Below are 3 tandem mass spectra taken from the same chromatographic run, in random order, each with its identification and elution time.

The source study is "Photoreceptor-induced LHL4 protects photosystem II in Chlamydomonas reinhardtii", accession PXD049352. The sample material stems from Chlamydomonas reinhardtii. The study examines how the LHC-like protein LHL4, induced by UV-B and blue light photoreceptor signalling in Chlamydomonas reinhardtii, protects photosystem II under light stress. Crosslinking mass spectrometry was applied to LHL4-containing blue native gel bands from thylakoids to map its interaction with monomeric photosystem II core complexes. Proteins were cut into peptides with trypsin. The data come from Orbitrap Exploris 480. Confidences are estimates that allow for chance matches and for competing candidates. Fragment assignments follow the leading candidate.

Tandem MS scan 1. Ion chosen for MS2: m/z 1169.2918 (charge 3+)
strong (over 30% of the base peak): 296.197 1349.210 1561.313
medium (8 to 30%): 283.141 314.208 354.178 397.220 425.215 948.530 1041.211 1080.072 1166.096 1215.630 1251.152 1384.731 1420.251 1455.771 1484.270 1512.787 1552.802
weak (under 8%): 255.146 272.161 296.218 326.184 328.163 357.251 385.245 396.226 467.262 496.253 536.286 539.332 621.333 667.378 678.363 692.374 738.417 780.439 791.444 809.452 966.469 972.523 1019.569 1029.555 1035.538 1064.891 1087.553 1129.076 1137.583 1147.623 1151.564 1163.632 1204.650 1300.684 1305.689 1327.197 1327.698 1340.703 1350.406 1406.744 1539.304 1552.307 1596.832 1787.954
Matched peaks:
255.146 y2-NH3
272.161 internal SLA
283.141 internal APGG
296.197 b3-H2O
314.208 b3
326.184 y3-NH3
354.178 internal PGGAA
357.251 a4
385.245 b4
425.215 internal PGGAAA
539.332 y5
667.378 b8
738.417 b9
780.439 y8
791.444 b10-H2O
809.452 b10
948.530 y10
972.523 y21 2+
1019.569 y11
1029.555 y22 2+
1064.891 y36 3+
1080.072 y23 2+
1129.076 y24-NH3 2+
1137.583 y24 2+
1147.623 y13
1166.096 y25 2+
1204.650 y14
1215.630 y26 2+
1251.152 y27 2+
1300.684 y28 2+
1305.689 y15
1340.703 y29-NH3 2+
1349.210 y29 2+
1384.731 y30 2+
1406.744 y16
1420.251 y31 2+
1455.771 b33 2+
1484.270 b34 2+
1512.787 y34 2+
1552.307 y35-H2O 2+
1552.802 y35-NH3 2+
1561.313 y35 2+
1596.832 y36 2+
1787.954 y20
Proposed sequence: LSLAPGGAAAPVAVGDTNRPNGLTTGGAAPAPSGPVAPR [99%]
tR = 75.0 min

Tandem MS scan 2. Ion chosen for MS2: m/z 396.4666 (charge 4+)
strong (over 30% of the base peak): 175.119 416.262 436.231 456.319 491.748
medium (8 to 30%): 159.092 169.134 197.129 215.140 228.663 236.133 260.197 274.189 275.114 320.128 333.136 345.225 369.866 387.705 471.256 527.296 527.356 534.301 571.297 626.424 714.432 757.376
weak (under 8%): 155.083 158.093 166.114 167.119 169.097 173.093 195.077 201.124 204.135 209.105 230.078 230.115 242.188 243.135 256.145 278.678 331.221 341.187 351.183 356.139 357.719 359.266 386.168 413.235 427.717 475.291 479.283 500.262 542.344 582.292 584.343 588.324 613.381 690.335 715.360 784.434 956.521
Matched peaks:
158.093 y1-NH3
159.092 imm. W
166.114 y2 2+
175.119 y1
236.133 b4 2+
242.188 b2
331.221 y2
387.705 y5 2+
427.717 y6-NH3 2+
436.231 y6 2+
471.256 b4
491.748 y7-NH3 2+
500.262 y7 2+
571.297 y4-NH3
584.343 b5
588.324 y4
757.376 y5-NH3
Proposed sequence: LKNDIQPWQERR [99%]
tR = 34.7 min

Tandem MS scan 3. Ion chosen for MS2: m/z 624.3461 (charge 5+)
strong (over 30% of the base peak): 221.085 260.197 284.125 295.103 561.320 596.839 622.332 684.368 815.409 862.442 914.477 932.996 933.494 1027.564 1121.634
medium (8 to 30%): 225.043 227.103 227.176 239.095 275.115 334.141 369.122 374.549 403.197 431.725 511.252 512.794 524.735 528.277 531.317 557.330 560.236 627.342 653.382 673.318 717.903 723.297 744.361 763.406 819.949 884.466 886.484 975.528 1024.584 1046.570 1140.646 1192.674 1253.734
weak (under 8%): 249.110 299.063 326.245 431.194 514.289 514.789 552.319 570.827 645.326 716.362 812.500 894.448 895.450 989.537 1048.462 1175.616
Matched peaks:
227.103 internal PE
227.176 internal LI
260.197 y2
284.125 b3-NH3
326.245 internal VLI
334.141 internal EGF
374.549 y10 3+
431.194 internal PEGF
511.252 b5-NH3
512.794 y9 2+
514.289 b10 2+
514.789 b10 2+ isotope
528.277 b5
552.319 y10-H2O 2+
557.330 y5
560.236 internal PEGFE
561.320 y10 2+
570.827 b11 2+
596.839 y11 2+
622.332 y17 3+
627.342 b6
653.382 y12 2+
673.318 internal PEGFEL
684.368 b7
717.903 y13 2+
812.500 y7
815.409 b8
819.949 y15 2+
884.466 y16 2+
886.484 a9
914.477 b9
932.996 y17 2+
933.494 y17 2+ isotope
989.537 y18 2+
1024.584 y9
1027.564 b10
1121.634 y10
1140.646 b11
1192.674 y11
1253.734 b12
Proposed sequence: KGDLNVGMVLILPEGFELAPPDRVPAEIK [99%]
tR = 102.4 min